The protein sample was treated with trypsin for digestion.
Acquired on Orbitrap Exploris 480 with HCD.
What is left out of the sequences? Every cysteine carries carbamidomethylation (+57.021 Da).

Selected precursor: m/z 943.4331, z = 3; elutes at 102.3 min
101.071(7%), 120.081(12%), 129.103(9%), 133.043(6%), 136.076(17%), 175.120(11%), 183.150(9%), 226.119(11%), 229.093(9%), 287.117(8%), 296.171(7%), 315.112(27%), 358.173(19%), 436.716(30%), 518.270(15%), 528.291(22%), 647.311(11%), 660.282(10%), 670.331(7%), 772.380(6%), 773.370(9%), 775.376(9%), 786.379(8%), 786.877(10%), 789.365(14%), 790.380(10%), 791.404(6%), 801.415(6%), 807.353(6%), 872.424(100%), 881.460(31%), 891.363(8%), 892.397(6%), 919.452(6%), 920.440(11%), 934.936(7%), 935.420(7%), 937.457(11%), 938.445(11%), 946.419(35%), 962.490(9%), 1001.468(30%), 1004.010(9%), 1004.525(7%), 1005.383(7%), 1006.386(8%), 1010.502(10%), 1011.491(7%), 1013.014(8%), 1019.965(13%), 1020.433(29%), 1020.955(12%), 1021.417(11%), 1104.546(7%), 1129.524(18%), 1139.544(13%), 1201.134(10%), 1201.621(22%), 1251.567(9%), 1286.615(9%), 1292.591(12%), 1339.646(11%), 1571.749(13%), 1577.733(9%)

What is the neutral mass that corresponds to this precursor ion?
It comes to 2827.277 Da, via (m/z − 1.00728) × 3.

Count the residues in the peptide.
25 amino acid residues.

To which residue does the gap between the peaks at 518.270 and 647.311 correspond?
The residue matching the gap of 129.041 is glutamate (E), residue mass 129.043.

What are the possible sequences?
- GNGIFGMIFPGCPSTYQEPQESQQR: confident

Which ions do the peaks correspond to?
{"175.120": "y1", "518.270": "y4", "647.311": "y5", "775.376": "y6", "872.424": "y7", "436.716": "y7^2+", "1001.468": "y8", "1129.524": "y9", "1292.591": "y10", "1577.733": "y13", "789.365": "y13^2+", "946.419": "y16^2+", "229.093": "b3", "937.457": "b9", "1251.567": "b12", "660.282": "b7-NH3", "772.380": "b8-H2O", "773.370": "b8-NH3", "919.452": "b9-H2O", "920.440": "b9-NH3", "226.119": "int. PQ", "315.112": "int. PGC", "101.071": "immonium Q", "120.081": "immonium F", "133.043": "immonium C(cam)", "136.076": "immonium Y"}